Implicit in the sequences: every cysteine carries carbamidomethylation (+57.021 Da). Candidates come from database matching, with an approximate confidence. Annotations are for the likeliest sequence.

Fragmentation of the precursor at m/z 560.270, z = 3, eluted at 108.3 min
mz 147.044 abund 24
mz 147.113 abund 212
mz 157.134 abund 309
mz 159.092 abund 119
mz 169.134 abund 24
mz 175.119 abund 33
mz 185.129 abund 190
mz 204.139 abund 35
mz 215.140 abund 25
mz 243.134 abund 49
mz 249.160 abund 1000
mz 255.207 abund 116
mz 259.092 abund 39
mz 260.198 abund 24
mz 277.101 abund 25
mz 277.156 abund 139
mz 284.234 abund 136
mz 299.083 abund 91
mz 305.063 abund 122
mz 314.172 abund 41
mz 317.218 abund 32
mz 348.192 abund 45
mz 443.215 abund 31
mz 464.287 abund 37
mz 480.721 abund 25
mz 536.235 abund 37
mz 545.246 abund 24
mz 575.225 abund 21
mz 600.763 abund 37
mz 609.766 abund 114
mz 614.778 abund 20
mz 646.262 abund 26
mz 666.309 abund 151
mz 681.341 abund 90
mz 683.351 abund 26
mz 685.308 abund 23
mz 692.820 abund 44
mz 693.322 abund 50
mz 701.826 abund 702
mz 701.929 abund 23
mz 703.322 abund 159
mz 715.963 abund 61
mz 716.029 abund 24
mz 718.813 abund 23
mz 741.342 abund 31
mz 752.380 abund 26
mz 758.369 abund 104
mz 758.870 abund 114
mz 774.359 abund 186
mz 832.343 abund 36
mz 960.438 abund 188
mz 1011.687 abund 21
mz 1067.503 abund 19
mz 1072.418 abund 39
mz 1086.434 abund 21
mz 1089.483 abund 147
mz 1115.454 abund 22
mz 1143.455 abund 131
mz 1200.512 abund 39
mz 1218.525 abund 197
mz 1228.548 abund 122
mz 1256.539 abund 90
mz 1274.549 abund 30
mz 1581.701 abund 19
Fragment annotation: 147.113 is y1 | 260.198 is y2 | 317.218 is y3 | 464.287 is y4 | 681.341 is y6 | 752.380 is y7 | 1089.483 is y9 | 545.246 is y9++ | 1218.525 is y10 | 609.766 is y10++ | 666.309 is y11++ | 701.826 is y12++ | 758.369 is y13++ | 277.156 is b2 | 348.192 is b3 | 741.342 is b6 | 536.235 is y9-H2O++ | 1200.512 is y10-H2O | 600.763 is y10-H2O++ | 692.820 is y12-H2O++ | 249.160 is a2 | 157.134 is internal IA-CO | 185.129 is internal IA | 215.140 is internal LE-CO | 243.134 is internal LE | 314.172 is internal ALE | 159.092 is imm(W) | 693.322 is y12-H2O++ M+1 | 758.870 is y13++ M+1
Ranking: {"YIALEEWAGCFGIK and a sodium ion in place of a proton (+21.982 Da), position not fixed by the fragments": "probable"}
From protein: SPARC (Sparc, P07214)

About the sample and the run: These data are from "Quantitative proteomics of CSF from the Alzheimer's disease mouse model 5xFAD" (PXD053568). The analysed material came from Mus musculus. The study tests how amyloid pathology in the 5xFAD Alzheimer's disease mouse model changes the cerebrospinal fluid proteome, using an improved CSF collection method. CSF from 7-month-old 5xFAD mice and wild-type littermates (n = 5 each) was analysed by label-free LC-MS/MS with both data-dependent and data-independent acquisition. Experimental condition: material: cerebrospinal fluid. Enzyme: trypsin. Acquisition details: instrument Q Exactive HF, fragmentation HCD.